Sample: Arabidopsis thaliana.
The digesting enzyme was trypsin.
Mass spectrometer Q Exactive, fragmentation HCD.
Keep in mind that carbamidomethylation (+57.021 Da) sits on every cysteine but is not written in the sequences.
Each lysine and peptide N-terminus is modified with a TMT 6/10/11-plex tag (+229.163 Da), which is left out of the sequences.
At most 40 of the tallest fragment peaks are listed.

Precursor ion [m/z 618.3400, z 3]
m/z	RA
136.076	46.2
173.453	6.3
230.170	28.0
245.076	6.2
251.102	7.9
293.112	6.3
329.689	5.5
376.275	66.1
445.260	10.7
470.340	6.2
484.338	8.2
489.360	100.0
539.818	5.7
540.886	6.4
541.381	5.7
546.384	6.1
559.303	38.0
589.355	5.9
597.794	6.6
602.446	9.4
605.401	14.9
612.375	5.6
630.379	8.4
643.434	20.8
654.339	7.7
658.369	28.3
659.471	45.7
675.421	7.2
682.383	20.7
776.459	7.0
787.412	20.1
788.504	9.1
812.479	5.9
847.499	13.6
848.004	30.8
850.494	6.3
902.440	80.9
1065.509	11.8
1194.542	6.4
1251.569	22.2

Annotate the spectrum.
- y2+, 489.360
- b6+, 902.440
- y1+, 376.275
- imm. Y, 136.076
- y4+, 659.471
- b3+, 559.303
- b4+, 658.369
- whole tag, 230.170
- b9+, 1251.569
- b5+, 787.412
- b7+, 1065.509
- b2+, 445.260
- y3+, 602.446
- y5+, 788.504
- a4+, 630.379
- b8+, 1194.542
- YE internal, 293.112
- ED internal, 245.076

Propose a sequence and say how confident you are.
SQNVEDYEGIIK (0.99)

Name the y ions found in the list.
y1, y2, y3, y4 and y5.

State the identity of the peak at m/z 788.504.
The signal at m/z 788.504 is annotated y5+: the last 5 residues (EGIIK), charge 1+.

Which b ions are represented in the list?
b2, b3, b4, b5, b6, b7, b8 and b9.

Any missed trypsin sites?
No.